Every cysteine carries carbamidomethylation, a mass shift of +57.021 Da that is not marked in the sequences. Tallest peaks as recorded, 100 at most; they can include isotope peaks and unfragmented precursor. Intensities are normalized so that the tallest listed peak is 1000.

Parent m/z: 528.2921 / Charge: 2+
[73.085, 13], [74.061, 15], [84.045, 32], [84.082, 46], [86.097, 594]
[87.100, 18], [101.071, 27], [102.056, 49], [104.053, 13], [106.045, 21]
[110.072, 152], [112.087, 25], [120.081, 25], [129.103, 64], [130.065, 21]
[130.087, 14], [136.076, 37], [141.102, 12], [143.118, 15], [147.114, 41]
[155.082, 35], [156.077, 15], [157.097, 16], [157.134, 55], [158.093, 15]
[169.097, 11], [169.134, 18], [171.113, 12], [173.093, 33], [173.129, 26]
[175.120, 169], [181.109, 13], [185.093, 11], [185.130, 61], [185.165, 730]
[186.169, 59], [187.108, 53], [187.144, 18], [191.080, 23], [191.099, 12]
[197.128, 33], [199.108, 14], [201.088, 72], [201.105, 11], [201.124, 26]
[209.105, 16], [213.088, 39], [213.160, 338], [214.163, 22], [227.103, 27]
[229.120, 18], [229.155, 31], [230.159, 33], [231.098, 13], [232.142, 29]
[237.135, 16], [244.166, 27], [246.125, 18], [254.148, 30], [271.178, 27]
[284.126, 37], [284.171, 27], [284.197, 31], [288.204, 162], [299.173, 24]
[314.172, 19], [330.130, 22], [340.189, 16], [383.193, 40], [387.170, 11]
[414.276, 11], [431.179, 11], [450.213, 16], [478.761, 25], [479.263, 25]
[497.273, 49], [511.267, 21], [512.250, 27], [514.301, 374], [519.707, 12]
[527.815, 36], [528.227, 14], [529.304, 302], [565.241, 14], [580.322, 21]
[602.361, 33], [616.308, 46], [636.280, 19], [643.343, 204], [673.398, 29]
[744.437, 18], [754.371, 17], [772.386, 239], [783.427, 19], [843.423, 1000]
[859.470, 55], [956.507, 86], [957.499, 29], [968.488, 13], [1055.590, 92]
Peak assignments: 175.12 is y1 +R, 288.20 is y2 +I, 514.30 is y4 +PE, 643.34 is y5 +E, 772.39 is y6 +E, 843.42 is y7 +A, 956.51 is y8 +L, 478.76 is y8++, 213.16 is b2 +VL, 284.20 is b3 +A, 158.09 is y1-NH3, 271.18 is y2-NH3, 497.27 is y4-NH3, 754.37 is y6-H2O, 185.17 is a2, 157.13 is int(LA-CO), 173.09 is int(AE-CO), 185.13 is int(LA), 199.11 is int(EP-CO), 201.09 is int(AE), 227.10 is int(EP), 314.17 is int(LAE), 330.13 is int(AEE), 340.19 is int(PEI), 84.05 is imm. E-H2O, 86.10 is imm. L/I, 102.06 is imm. E, 112.09 is imm. R-NH3, 87.10 is imm. L/I M+1, 186.17 is a2 M+1, 214.16 is b2 M+1, 479.26 is y8++ M+1
Assignment: VLAEEPEIR - high, 99%
Elemental formula: C46H78N12O16
Monoisotopic mass: 1054.5659 Da
Explained intensity: 69%
Bond coverage: 7 of 8
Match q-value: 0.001
Source protein: Gas vesicle synthesis protein GvpL/GvpF (SRIMR7_32510, A0ABY3ZAT2)
Organism: Streptomyces rimosus
Observed mass: 1054.570 Da

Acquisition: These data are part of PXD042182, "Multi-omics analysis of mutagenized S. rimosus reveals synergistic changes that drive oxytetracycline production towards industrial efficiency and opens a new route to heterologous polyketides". Sample source (organism): Streptomyces rimosus subsp. rimosus. The sample: material: cells. Proteins were subjected to digestion with trypsin. Mass spectrometer: Q Exactive HF. The peak lists were processed by MaxQuant, which moves fragments of known charge to their 1+ m/z.